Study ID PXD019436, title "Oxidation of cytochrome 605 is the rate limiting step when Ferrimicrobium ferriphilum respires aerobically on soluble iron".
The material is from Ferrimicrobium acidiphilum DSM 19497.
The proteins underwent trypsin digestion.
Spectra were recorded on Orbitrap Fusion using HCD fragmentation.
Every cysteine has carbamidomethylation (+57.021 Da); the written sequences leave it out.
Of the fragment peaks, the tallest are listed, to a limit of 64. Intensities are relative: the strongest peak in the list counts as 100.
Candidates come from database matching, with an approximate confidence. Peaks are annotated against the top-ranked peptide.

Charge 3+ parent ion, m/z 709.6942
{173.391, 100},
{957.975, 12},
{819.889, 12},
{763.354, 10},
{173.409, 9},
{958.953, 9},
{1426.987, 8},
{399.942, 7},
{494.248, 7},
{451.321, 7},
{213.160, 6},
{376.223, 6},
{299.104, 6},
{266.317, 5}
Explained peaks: y13^2+ 763.354, y14^2+ +I 819.889, y16^2+ +YL 957.975, b2 +VI 213.160, b3 +Y 376.223
Proposed sequence: VIYLISSHLETGHYFNPH
Confidence: 60%
Neutral mass: 2126.061 Da